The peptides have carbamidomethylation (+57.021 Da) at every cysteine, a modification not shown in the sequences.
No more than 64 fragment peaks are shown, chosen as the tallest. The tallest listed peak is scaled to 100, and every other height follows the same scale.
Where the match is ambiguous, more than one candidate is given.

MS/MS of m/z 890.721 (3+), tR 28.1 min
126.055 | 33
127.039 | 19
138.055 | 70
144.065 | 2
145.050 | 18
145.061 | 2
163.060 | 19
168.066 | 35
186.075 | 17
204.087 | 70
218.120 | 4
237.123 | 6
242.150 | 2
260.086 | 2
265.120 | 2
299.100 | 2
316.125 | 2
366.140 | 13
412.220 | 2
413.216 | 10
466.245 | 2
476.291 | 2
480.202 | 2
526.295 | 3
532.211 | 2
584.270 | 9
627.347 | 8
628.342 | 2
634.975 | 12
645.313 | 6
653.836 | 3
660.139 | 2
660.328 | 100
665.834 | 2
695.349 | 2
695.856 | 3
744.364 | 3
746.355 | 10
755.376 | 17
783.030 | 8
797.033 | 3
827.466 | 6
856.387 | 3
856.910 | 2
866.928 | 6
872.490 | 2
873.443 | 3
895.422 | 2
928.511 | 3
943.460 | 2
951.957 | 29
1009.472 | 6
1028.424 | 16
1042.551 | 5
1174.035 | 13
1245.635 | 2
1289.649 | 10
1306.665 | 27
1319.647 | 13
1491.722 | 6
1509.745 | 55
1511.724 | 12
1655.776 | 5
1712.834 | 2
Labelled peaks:
138.055 ox HexNAc fragment
144.065 ox HexNAc fragment
168.066 ox HexNAc-2H2O
186.075 ox HexNAc-H2O
204.087 ox HexNAc
237.123 a2
265.120 b2
366.140 ox HexHexNAc
413.216 y3
480.202 b4
526.295 y4
627.347 y5
653.836 Y0++
755.376 Y1++
827.466 y7
856.910 Y2++
928.511 y8
1042.551 y9
1306.665 Y0
1509.745 Y1
1655.776 Y1+Fuc
1712.834 Y2
Possible sequences:
- TYNTSITIHEK plus an N-glycan near 1362 Da; its composition is open, taking the precursor as the M+1 isotope peak (0.90)
Neutral mass: 2669.141 Da

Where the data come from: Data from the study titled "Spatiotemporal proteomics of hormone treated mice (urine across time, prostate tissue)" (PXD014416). Biological source: Mus musculus. Sample details: material: prostate; treatment: untreated; time: 8 weeks. The proteins had been digested by trypsin. Fragment spectra were generated by HCD and measured on Q Exactive.